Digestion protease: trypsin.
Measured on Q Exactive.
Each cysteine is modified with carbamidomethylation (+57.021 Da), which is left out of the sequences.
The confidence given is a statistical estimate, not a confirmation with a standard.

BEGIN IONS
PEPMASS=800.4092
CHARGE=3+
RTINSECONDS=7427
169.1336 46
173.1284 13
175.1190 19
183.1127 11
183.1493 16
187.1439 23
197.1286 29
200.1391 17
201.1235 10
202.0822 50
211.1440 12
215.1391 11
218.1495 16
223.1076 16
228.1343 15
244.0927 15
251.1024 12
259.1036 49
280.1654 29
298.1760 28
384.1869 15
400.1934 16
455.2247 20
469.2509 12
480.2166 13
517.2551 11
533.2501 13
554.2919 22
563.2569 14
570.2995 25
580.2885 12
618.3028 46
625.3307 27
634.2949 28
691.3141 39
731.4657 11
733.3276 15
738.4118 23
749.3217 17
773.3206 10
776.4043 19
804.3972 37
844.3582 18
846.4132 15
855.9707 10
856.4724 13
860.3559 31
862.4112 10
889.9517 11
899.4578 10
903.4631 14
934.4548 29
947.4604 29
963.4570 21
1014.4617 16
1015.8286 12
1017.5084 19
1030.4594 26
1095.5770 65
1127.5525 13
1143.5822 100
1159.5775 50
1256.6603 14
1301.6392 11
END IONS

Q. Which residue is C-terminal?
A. R = arginine.

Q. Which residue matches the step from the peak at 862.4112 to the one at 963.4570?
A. The gap amounts to 101.0458; the matching residue is threonine (T) at residue mass 101.0477.

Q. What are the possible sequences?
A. NSGMPSGAAAVAILPVTLDTPM[+15.9949]NR [fairly confident]; or NSGM[+15.9949]PSGAAAVAILPVTLDTPMNR [doubtful]

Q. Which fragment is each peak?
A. 175.1190: y1, 202.0822: b2, 259.1036: b3, 280.1654: internal PVT-H2O, 298.1760: internal PVT, 384.1869: internal PSGAA, 455.2247: internal PSGAAA, 469.2509: y4-CH4SO, 533.2501: y4, 570.2995: y5-CH4SO, 580.2885: y10^2+, 634.2949: y5, 749.3217: y6, 773.3206: b9, 844.3582: b10, 862.4112: y7, 899.4578: y8-CH4SO, 963.4570: y8, 1014.4617: b12, 1095.5770: y10-CH4SO, 1127.5525: b13, 1159.5775: y10

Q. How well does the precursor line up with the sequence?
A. Error in ppm: +3.0 (calculated m/z 800.4068).

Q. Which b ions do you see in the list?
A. b2, b3, b9, b10, b12 and b13.

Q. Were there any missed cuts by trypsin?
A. Missed cleavages: none.